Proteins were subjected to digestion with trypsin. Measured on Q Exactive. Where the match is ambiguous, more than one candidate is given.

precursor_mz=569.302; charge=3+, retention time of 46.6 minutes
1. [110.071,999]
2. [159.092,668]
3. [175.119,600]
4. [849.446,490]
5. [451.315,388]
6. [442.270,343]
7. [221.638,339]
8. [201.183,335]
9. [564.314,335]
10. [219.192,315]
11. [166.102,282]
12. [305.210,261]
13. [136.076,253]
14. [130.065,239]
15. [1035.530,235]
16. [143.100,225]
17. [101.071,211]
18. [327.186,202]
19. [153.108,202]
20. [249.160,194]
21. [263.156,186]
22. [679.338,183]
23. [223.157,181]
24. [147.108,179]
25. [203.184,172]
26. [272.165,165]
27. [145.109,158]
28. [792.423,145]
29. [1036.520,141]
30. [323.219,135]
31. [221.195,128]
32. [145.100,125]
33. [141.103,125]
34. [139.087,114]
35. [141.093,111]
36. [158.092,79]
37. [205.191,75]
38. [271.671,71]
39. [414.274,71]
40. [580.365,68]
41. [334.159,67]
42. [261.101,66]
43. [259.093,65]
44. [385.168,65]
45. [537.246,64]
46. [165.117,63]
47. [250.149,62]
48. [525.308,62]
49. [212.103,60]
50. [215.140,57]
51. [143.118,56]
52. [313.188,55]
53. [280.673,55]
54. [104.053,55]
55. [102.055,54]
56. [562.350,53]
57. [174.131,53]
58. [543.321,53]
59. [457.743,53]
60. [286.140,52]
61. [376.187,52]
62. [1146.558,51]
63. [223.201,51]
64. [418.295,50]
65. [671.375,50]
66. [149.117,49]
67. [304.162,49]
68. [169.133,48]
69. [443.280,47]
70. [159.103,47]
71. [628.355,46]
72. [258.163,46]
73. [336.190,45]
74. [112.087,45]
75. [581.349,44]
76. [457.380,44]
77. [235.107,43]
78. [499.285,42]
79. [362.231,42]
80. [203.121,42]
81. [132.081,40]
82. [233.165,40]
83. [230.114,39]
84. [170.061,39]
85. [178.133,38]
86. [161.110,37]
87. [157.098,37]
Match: [iTRAQ8plex]-HTQWGIDFLER, 99%
Mods: an iTRAQ 8-plex tag on the N-terminus; Chemical formula: C71[13C]7H116N21[15N]O21; Monoisotopic mass: 1704.8891 Da; Explained intensity: 49%; Cleavages seen: 9 of 10; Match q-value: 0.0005; Observed mass: 1704.884 Da; Residues the ladder does not order: F8-L9
Fragment ions: 101.071 -> Imm-Q | 102.055 -> Imm-E | 110.071 -> Imm-H | 112.087 -> Imm-R-17 | 158.092 -> y1-17 | 159.092 -> Imm-W | 175.119 -> y1 | 212.103 -> internal TQ-18 | 221.638 -> b1^2 | 230.114 -> internal TQ | 263.156 -> b2-18^2 | 272.165 -> b2^2 | 286.140 -> internal GID | 304.162 -> y2 | 327.186 -> b3-18^2 | 336.190 -> b3^2 | 376.187 -> internal IDF | 414.274 -> a1 | 442.270 -> b1 | 457.743 -> b5^2 | 525.308 -> b2-18 | 543.321 -> b2 | 564.314 -> y4 | 671.375 -> b3 | 679.338 -> y5 | 792.423 -> y6 | 849.446 -> y7 | 1035.530 -> y8 | 1146.558 -> y9-17